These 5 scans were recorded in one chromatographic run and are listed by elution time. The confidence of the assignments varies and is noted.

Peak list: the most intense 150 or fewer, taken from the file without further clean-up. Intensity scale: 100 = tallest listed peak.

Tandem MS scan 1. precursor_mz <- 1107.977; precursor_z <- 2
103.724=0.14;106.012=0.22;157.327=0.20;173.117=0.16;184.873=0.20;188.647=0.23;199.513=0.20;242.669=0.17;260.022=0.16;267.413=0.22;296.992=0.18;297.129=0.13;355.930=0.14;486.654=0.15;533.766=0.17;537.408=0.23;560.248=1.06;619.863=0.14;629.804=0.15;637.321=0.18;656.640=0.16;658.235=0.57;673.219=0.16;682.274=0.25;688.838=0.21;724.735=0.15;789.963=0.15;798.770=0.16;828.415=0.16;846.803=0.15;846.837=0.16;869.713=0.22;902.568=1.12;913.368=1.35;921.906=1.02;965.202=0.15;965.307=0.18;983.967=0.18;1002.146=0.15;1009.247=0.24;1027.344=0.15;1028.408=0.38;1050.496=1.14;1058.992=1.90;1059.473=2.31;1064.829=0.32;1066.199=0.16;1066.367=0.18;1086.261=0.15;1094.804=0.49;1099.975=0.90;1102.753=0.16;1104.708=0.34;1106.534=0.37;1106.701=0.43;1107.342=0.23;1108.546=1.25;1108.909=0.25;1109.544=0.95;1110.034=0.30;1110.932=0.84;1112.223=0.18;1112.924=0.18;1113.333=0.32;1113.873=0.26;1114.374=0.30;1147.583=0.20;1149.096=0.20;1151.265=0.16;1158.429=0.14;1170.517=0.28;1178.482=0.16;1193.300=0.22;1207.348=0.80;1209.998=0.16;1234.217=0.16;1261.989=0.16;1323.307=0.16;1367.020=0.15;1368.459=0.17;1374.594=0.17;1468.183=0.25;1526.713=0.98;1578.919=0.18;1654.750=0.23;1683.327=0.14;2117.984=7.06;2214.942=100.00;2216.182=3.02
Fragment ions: parent (2214.942), parent-H3PO4(2+) (1058.992), y8 (913.368), y13 (1526.713), y5 (658.235), b9-NH3 (1028.408), y10 (1170.517)
Top hit: SQQC(cam)QGNELTRPSAS(ph)SQEK
How sure: 0.20
Could also be: SQQC(cam)QGNELTRPSASS(ph)QEK (confidence 0.20); SQQC(cam)QGNELTRPS(ph)ASSQEK (confidence 0.15); something unlisted (confidence 0.45)

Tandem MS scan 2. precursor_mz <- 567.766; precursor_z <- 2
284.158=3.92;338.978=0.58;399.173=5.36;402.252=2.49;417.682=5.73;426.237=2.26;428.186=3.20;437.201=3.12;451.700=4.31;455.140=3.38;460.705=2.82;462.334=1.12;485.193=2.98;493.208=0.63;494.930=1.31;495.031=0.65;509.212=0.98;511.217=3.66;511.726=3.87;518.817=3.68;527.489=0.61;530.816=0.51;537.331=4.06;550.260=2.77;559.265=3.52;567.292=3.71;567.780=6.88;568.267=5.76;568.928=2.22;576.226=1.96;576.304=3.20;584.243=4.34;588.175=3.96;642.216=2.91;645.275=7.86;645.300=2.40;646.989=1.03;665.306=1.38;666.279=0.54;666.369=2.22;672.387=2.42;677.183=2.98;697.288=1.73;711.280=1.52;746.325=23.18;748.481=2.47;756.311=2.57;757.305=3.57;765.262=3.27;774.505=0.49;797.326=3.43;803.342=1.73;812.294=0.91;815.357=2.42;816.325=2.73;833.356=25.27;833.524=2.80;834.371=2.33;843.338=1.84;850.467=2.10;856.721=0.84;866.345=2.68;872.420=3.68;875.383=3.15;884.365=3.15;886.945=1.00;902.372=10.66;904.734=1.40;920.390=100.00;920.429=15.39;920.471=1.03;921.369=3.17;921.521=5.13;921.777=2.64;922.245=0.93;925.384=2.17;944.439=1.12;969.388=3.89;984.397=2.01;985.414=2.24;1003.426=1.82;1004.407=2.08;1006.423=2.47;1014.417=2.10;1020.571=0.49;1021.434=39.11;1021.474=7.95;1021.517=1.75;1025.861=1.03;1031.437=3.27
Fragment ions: y7 (920.390), y8 (1021.434), y6 (833.356), y5 (746.325), y7-H2O (902.372), y4 (645.275), y7-H2O(2+) (451.700), b3-H2O (284.158), y8(2+) (511.217), y7(2+) (460.705), y6-NH3 (816.325), y3 (402.252), y6-H2O (815.357), y8-NH3 (1004.407), y8-H2O (1003.426)
Top hit: LTSSTY(ph)NLR
How sure: 0.99
Modified residues: phosphorylation on Y6 | Calculated monoisotopic mass: 1133.5118 Da | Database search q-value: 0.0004 | Residues the ladder does not order: N7-R9

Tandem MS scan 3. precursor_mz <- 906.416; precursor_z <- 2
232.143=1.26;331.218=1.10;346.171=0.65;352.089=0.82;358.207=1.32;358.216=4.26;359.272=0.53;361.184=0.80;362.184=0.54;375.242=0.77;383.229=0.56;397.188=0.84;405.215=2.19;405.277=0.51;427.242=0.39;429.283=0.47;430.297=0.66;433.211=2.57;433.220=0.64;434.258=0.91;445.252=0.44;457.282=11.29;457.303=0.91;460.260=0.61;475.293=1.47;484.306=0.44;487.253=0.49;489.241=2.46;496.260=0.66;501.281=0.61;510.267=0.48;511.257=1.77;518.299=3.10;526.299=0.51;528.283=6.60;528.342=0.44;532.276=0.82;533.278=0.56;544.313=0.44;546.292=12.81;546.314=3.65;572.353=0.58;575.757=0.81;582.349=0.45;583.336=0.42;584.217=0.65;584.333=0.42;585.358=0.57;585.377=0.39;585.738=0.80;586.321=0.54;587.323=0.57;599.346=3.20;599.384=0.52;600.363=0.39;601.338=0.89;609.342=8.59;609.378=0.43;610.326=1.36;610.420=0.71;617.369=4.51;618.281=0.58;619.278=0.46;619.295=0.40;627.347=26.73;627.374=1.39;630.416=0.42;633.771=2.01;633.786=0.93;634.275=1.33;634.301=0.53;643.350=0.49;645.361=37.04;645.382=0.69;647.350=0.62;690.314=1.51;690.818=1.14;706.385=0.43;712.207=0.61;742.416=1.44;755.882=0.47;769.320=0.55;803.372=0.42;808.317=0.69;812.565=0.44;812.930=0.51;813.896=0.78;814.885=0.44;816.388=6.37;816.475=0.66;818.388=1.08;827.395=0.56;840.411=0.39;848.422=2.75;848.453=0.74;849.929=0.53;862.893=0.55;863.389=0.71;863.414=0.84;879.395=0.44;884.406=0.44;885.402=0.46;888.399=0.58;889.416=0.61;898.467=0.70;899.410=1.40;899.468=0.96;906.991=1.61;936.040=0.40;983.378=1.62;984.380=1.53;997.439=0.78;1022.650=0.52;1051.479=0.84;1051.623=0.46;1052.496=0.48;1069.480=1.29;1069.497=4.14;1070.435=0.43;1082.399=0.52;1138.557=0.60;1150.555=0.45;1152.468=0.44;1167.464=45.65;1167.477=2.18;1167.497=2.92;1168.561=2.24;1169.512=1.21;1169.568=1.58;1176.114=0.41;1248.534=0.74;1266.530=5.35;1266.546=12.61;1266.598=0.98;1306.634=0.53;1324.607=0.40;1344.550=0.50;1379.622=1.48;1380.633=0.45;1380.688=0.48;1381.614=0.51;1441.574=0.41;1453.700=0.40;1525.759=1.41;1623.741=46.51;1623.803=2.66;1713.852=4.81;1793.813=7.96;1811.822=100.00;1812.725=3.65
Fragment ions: parent (1811.822), y14 (1623.741), y10 (1167.464), b6 (645.361), b6-H2O (627.347), b5 (546.292), int. PFIV (457.282), b5-H2O (528.283), y7 (816.388), y11 (1266.530), a6 (617.369), y10-H3PO4 (1069.497), a5 (518.299), b4 (433.211), y4 (489.241), y11-H3PO4 (1168.561), a4 (405.215), y11(2+) (633.771), y8 (983.378), y11-H3PO4+i (1169.568), y8+i (984.380), y12(2+) (690.314), y12 (1379.622), b7 (742.416), y14-H3PO4 (1525.759), y11(2+)+i (634.275), y2 (232.143), y12(2+)+i (690.818), int. PSS(ph) (352.089), y3 (361.184), y11-H2O (1248.534), y15(2+)+i (863.389), b9-H3PO4 (898.467), y5 (618.281), y15(2+) (862.893), y5+i (619.278), y8-H3PO4 (885.402), y12+i (1380.633), y14-H2O(2+) (803.372)
Top hit: STPFIVPSS(ph)PTEQEGR
How sure: 0.95
Modified residues: phosphorylation on S9 | Calculated monoisotopic mass: 1810.8139 Da | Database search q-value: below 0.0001 | Residues the ladder does not order: P3-F4, P10-T11, G15-R16

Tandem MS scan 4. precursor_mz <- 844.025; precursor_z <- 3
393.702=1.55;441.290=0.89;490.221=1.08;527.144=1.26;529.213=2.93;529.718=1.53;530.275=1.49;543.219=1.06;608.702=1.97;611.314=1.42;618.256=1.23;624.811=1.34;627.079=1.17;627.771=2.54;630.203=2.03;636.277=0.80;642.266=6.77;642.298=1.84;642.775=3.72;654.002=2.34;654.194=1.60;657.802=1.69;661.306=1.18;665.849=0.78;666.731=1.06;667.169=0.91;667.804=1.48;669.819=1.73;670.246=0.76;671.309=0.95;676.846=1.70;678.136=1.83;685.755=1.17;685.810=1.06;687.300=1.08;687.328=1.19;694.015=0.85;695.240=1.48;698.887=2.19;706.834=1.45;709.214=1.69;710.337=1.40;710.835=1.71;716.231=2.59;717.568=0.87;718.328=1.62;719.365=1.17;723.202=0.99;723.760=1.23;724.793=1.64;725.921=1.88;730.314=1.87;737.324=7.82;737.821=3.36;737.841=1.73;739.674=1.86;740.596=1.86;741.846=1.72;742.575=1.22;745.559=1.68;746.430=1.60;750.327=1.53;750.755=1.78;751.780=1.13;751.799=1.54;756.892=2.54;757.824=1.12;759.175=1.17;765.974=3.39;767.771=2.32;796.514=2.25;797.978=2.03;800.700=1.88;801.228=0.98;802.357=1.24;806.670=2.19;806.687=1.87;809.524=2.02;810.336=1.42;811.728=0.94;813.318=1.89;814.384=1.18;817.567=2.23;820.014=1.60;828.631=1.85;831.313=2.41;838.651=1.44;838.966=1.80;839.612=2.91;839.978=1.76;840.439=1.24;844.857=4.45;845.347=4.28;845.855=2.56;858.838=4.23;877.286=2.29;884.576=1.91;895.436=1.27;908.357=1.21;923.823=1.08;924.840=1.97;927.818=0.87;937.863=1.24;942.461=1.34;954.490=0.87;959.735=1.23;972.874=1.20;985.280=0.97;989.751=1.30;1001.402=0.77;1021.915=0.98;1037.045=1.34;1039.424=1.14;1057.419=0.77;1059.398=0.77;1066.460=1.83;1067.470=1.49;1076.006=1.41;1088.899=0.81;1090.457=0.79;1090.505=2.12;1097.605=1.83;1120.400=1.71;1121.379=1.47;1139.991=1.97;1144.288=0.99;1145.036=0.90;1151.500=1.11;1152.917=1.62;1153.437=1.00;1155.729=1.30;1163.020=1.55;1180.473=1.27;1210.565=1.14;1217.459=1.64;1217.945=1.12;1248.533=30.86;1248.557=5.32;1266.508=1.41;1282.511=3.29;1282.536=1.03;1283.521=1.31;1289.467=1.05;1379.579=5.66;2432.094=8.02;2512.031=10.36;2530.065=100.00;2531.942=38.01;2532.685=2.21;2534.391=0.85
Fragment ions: y10 (1248.533), y12(2+) (737.324), b11 (1379.579), y13(2+) (858.838), y12(2+)+i (737.821), b10 (1282.511), b8(2+) (529.213), b12-NH3(2+) (730.314), b8(2+)+i (529.718), b10+i (1283.521), b5 (618.256), y14(2+) (908.357), b7 (814.384), b8 (1057.419)
Top hit: DVHHEPVY(ph)PQPPFSY(ph)SDLSR
How sure: 0.65
Could also be: DVHHEPVY(ph)PQPPFSYS(ph)DLSR (confidence 0.10); DVHHEPVY(ph)PQPPFS(ph)YSDLSR (confidence 0.10); something unlisted (confidence 0.15)

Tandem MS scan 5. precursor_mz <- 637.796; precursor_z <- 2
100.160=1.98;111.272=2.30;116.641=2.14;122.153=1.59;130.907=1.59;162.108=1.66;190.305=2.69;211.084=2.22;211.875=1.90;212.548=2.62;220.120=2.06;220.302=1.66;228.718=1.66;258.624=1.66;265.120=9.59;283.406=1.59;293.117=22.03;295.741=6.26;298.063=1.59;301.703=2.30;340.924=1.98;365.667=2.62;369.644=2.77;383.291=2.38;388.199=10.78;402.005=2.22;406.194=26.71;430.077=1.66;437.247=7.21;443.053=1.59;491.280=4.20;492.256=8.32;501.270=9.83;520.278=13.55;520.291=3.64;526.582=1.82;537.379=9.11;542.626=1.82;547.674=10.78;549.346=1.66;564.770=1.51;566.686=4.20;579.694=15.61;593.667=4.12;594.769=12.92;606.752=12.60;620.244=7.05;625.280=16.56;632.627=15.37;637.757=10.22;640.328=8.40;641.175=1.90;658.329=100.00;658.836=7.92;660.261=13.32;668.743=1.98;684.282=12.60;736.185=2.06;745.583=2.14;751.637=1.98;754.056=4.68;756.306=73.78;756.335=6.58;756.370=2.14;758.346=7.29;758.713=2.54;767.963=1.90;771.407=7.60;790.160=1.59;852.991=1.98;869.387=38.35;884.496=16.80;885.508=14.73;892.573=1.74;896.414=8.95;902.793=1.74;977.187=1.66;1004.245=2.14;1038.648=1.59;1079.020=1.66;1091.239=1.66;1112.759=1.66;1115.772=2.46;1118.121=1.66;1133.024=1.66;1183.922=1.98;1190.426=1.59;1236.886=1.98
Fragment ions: y6-H3PO4 (658.329), y6 (756.306), y7 (869.387), b3 (406.194), b2 (293.117), y8-H3PO4 (884.496), b4-H2O (501.270), a2 (265.120), y4 (492.256), y7-H3PO4 (771.407), y6-H2O(2+) (369.644), y9-NH3(2+) (564.770)
Top hit: EYIIPS(ph)PGYR
How sure: 0.90
Modified residues: phosphorylation on S6 | Calculated monoisotopic mass: 1273.5744 Da | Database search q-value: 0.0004 | Residues the ladder does not order: E1-Y2, P5-S6, P7-R10

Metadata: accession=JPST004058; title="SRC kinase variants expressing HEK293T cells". Species of origin: Homo sapiens. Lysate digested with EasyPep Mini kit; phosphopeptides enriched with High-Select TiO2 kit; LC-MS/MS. Experimental condition: strain: HEK293T; material: cell lysate; extract: TiO2 phosphopeptide enrichment. The peptides result from digestion with trypsin.